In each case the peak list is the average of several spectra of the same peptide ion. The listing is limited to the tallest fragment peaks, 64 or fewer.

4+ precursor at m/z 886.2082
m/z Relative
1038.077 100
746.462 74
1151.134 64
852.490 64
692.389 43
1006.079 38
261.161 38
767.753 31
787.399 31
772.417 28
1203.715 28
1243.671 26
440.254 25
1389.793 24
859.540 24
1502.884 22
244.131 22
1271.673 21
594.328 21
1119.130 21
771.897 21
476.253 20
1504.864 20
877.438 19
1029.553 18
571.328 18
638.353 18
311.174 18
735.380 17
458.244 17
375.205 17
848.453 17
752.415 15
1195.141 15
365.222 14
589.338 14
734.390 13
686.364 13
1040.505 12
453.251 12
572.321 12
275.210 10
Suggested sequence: FLNTLYTM[Oxidation]GPSPEPNM[Oxidation]TILWSEKLPLNFKK (0.99)
Intensity explained: 62%; Bonds covered: 13 of 29; Organism: Escherichia coli; Stretches of unproven order: F1-L2, Y6-M8, G9-S11, P12-E13, P14-I18, S21-K23, P25-F28
Matched peaks:
| m/z | ion |
|---|---|
| 261.161 | b2 |
| 275.210 | y2 |
| 365.222 | y6-17^2+ |
| 375.205 | b3 |
| 458.244 | b4-18 |
| 476.253 | b4 |
| 571.328 | b5-18 |
| 572.321 | b5-18 13C |
| 589.338 | b5 |
| 686.364 | internal-PNM[Oxidation]TIL |
| 692.389 | y17^3+ |
| 734.390 | b6-18 |
| 746.462 | y6 |
| 767.753 | y19^3+ |
| 859.540 | y7 |
| 1006.079 | y17-64^2+ |
| 1038.077 | y17^2+ |
| 1119.130 | y19-64^2+ |
| 1151.134 | y19^2+ |
| 1203.715 | y10 |
| 1271.673 | y22^2+ |
| 1389.793 | y11 |
| 1502.884 | y12 |

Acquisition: The sample was taken from Escherichia coli. Fragmentation method: HCD.